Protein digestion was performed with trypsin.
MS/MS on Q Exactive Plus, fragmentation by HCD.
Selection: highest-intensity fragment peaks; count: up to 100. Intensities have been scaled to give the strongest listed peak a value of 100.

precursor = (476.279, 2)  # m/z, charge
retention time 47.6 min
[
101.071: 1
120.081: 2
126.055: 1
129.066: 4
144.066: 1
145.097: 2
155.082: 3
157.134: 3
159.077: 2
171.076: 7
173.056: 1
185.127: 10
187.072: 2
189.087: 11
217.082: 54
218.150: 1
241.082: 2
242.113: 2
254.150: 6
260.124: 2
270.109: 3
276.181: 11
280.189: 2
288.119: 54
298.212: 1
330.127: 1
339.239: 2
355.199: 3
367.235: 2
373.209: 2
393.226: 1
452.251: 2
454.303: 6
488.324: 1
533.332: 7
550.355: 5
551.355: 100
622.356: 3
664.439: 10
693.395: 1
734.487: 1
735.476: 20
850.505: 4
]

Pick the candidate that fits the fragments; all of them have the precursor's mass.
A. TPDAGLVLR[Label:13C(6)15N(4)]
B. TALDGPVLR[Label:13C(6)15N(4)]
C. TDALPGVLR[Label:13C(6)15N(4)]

(C)
Matched b and y ions by option: 3 for A, 5 for B and 10 for C.

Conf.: 99%
Annotated peaks: int PG at 155.082, int DA-CO at 159.077, y1 at 185.127, int DA at 187.072, a2 at 189.087, b2 at 217.082, int PGV at 254.150, a3 at 260.124, b3-H2O at 270.109, y5++ at 276.181, b3 at 288.119, y2 at 298.212, int LPGV at 367.235, y4 at 454.303, y5 at 551.355, y6 at 664.439, y7 at 735.476, y8 at 850.505